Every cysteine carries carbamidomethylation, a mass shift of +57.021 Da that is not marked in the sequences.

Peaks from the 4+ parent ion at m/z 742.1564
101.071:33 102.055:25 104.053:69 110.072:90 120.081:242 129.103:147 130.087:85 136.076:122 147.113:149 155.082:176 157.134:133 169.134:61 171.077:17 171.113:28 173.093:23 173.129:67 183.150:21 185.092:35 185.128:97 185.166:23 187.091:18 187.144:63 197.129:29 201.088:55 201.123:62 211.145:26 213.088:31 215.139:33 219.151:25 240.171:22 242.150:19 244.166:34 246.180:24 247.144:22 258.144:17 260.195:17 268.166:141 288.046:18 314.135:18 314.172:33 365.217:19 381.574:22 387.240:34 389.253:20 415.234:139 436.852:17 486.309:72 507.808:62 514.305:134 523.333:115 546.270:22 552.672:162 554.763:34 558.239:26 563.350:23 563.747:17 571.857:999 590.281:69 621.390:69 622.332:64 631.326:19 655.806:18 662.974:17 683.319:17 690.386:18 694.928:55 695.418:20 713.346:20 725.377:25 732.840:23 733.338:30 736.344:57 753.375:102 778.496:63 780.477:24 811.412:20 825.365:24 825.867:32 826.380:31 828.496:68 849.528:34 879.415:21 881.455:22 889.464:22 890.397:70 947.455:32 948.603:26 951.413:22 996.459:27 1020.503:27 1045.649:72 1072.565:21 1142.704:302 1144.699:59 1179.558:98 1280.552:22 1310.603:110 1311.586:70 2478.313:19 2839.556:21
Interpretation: IAEEDPPREAAMPGLFVPPVAPRPPALK [99%]
Mods: none; Error: +2.3 ppm; Bonds covered: 16 of 27; From protein: SH3 domain-binding protein 2 (SH3BP2, P78314); Position in protein: 362-389; Taxon: Homo sapiens; Residues the ladder does not order: I1-A2, E4-D5, P6-A10, P13-G14, P22-A26
Explained peaks:
102.055 → imm E
104.053 → imm M
120.081 → imm F
129.103 → y_1-H2O
130.087 → y_1-NH3
147.113 → y_1
155.082 → internal-PG
157.134 → a_2
169.134 → internal-VP-CO
171.113 → internal-GL
173.093 → internal-AE-CO
185.092 → internal-DP-CO
185.128 → b_2
197.129 → internal-VP
201.088 → internal-AE
213.088 → internal-DP
219.151 → internal-FV-CO
247.144 → internal-FV
260.195 → y_2
268.166 → internal-PGL
314.172 → b_3
365.217 → internal-PPVA
381.574 → y_11+++
415.234 → internal-PGLF
514.305 → internal-PGLFV
523.333 → y_10++
552.672 → y_16+++
554.763 → b_10++
558.239 → b_5
563.350 → y_11-NH3++
571.857 → y_11++
590.281 → b_11++
621.390 → y_12++
622.332 → internal-PPREAA
655.806 → b_12++
694.928 → y_13++
732.840 → b_14++
733.338 → b_14++ isotope
778.496 → y_7
828.496 → y_16++
849.528 → y_8
948.603 → y_9
1045.649 → y_10
1142.704 → y_11
1179.558 → b_11
1310.603 → b_12

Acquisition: The biological material was derived from Homo sapiens. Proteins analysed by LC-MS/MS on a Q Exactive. Conditions of this sample: method: Q Exactive, LC-MS/MS. The sample was digested using trypsin. The spectra were recorded with HCD fragmentation.